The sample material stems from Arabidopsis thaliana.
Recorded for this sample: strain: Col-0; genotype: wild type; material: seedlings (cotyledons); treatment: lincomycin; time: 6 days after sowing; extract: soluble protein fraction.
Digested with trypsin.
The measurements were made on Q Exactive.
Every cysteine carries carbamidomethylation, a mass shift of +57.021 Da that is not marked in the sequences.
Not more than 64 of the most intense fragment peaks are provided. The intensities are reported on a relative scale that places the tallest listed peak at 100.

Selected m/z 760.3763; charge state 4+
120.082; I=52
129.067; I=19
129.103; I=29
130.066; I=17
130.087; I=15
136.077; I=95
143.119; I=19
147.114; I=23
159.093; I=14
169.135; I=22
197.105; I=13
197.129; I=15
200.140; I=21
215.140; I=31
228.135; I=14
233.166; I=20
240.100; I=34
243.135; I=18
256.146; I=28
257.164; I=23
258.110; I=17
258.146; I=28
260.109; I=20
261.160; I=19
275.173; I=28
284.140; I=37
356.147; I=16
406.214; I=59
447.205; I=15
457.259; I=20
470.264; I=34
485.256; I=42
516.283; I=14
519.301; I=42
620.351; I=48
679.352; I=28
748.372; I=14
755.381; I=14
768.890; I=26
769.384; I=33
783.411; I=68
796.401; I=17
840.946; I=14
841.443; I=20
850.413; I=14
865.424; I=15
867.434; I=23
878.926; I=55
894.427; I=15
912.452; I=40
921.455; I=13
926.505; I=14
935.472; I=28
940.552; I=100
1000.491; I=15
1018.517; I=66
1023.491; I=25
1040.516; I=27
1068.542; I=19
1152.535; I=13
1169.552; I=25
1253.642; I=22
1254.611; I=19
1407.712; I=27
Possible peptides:
#1 IFSHPDVAKEEPWYGIEQEYTLMQK	very high
PTMs: none
Elemental formula: C140H204N32O42S
Intensity explained: 69%
Cleavages seen: 17 of 24
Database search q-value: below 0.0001
Protein match: Glutamine synthetase cytosolic isozyme 1-3 (GLN1-3, Q9LVI8)
Location: 113-137
Organism: Arabidopsis thaliana
Residues whose order the peaks leave open: I1-F2, S3-H4, P5-V7, K9-E11, P12-W13
Peak assignments:
imm(Y)	136.077
y6	783.411
y3	406.214
b15^2	878.926
imm(F)	120.082
y5	620.351
y4	519.301
b4	485.256
y7	912.452
internal PW	284.140
internal EQ-H2O	240.100
internal TL	215.140
y1-H2O	129.103
b16^2	935.472
y2	275.173
internal PW-CO	256.146
y2-NH3	258.146
y8	1040.516
b13^2	768.890
y8-NH3	1023.491
y9	1169.552
b8	867.434
y1	147.114
y2-H2O	257.164
b11	1253.642
internal AK	200.140
a2	233.166
a4	457.259
internal MQ	260.109
b2	261.160
b4^2	243.135
internal EQ	258.110
b7	796.401
internal EEP	356.147
internal TL-H2O	197.129
internal PWY	447.205
y7-H2O	894.427
y1-NH3	130.087
b14^2	850.413
y18^3	748.372
imm(W)	159.093
y9-NH3	1152.535